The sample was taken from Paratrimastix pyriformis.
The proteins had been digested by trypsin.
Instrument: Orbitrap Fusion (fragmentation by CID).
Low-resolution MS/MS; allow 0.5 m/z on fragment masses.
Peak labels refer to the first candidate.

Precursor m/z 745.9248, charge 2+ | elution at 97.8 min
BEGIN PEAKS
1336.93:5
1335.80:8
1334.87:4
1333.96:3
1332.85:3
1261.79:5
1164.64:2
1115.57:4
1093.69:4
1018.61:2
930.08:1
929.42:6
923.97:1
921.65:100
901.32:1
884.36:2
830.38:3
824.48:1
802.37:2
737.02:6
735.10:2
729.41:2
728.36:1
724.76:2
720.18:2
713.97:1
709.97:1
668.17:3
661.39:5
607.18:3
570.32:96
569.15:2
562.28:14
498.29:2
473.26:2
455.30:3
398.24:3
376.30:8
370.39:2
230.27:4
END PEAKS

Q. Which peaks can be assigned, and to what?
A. 376.30 = y1 | 562.28 = y2 | 661.39 = y3 | 921.65 = y5 | 1093.69 = y7 | 398.24 = b2 | 455.30 = b3 | 570.32 = b4 | 830.38 = b6 | 929.42 = b7 | 1115.57 = b8 | 737.02 = p-18^2

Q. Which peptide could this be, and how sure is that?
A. (tmt)-PAGDPYVWK(tmt) (0.99)